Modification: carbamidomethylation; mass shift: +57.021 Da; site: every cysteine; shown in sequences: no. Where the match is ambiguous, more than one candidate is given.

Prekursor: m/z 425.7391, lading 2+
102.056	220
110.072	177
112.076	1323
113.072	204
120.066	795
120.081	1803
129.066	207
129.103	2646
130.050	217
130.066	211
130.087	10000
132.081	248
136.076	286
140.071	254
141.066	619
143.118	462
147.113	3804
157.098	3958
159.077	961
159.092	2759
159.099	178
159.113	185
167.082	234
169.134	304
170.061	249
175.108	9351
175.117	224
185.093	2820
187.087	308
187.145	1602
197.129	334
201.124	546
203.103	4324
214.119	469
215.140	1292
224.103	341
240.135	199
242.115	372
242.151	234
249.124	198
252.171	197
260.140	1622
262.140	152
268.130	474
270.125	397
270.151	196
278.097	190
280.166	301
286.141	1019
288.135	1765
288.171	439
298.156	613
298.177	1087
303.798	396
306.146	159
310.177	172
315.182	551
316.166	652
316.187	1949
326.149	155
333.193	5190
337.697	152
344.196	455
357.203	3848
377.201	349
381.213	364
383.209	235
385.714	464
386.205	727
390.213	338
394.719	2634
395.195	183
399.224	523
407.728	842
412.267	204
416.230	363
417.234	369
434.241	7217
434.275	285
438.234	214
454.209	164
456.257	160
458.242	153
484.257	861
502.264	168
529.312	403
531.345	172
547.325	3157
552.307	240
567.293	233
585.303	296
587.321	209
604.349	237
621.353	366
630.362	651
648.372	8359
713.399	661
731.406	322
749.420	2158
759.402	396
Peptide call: TTTITWK
Chance of being right: 0.99
Monoisotopic mass: 849.4596 Da
Share of listed intensity explained: 69%
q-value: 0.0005
Measured neutral mass: 849.464 Da
Residues whose order the peaks leave open: none
Marked peaks:
* 129.103 = y1-H2O
* 130.087 = y1-NH3
* 147.113 = y1
* 159.092 = imm. W
* 175.108 = a2
* 185.093 = b2-H2O
* 187.145 = int TI-CO
* 197.129 = int TI-H2O
* 203.103 = b2
* 215.140 = int TI
* 260.140 = int TW-CO
* 270.125 = int TW-H2O
* 286.141 = b3-H2O
* 288.135 = int TW
* 298.177 = int TTI-H2O
* 315.182 = y2-H2O
* 316.166 = y2-NH3
* 316.187 = int TTI
* 333.193 = y2
* 399.224 = b4-H2O
* 416.230 = y3-H2O
* 417.234 = b4
* 434.241 = y3
* 502.264 = int TITW
* 529.312 = y4-H2O
* 547.325 = y4
* 630.362 = y5-H2O
* 648.372 = y5
* 731.406 = y6-H2O
* 749.420 = y6

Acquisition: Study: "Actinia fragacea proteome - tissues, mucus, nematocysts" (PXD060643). Origin (species): Actinia fragacea. Recorded for this sample: extract: SDT buffer protein extract, trypsin digest. Protein digestion was performed with trypsin. Spectra from Q Exactive HF, fragmentation method HCD.